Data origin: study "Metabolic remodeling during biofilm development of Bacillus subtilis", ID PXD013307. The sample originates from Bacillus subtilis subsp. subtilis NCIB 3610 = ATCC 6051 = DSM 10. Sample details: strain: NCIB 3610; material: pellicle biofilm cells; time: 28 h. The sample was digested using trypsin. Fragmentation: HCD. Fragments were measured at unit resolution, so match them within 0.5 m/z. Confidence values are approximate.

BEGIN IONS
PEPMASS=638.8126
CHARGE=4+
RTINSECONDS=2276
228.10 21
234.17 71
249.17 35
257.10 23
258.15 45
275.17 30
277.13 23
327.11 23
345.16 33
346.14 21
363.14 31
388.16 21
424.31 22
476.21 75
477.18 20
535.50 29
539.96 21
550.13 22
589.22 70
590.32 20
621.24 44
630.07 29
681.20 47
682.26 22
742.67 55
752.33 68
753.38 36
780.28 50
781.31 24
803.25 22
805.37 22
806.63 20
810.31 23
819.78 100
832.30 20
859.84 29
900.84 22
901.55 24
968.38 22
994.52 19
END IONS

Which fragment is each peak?
234.17 y2, 363.14 y3, 476.21 y4, 589.22 y5, 752.33 y6, 535.50 y9²⁺, 258.15 b2, 550.13 b4, 681.20 b5, 780.28 b6, 968.38 b8, 742.67 b12²⁺, 819.78 b14²⁺, 900.84 b15²⁺, 345.16 y3-H2O, 810.31 b14-H2O²⁺, 477.18 y4 13C, 590.32 y5 13C, 682.26 b5 13C, 753.38 y6 13C, 781.31 b6 13C

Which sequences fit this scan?
* TREYMVSTKEEEPGYYLLESK, 0.99

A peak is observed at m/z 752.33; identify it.
For m/z 752.33, the assignment is y6: the last 6 residues (YLLESK), charge 1+.

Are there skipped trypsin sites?
2, namely after R2 and K9.